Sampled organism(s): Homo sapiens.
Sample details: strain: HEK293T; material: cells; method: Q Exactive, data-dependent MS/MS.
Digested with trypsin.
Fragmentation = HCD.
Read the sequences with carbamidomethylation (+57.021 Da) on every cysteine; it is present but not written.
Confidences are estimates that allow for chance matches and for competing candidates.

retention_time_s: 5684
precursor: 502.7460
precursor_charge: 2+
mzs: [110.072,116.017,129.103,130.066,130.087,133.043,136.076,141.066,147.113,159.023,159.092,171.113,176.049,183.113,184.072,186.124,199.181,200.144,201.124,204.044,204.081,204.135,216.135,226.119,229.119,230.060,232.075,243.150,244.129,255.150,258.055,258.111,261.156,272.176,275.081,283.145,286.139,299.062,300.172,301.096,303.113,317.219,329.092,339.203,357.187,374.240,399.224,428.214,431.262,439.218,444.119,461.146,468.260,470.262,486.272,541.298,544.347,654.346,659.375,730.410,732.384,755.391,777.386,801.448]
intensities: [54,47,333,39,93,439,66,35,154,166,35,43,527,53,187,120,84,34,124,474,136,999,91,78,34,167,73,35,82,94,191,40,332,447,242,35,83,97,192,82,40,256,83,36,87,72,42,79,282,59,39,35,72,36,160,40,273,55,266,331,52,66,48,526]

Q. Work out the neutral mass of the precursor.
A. In daltons, 1003.477, from (m/z − 1.00728) × 2.

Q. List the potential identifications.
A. [+43.0058]-CAADLGLNK (firm, 99%)

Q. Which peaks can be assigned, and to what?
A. 176.049 a1, 801.448 y8, 204.044 b1, 133.043 imm. C(cam), 129.103 y1-H2O, 261.156 y2, 730.410 y7, 431.262 y4, 544.347 y5, 659.375 y6, 275.081 b2, 147.113 y1, 130.087 y1-NH3, 216.135 y4 2+, 286.139 internal-DLG, 244.129 y2-NH3, 374.240 y3, 399.224 internal-DLGL, 258.111 internal-AAD, 461.146 b4

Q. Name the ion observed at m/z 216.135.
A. The peak at m/z 216.135 is assigned to y4 2+, which represents the last 4 residues (GLNK), charge 2+.

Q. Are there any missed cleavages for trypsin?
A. No, none.

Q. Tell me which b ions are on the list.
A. b1, b2 and b4.

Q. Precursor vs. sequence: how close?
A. Using the theoretical m/z of 502.7451, one obtains an error of +1.8 ppm.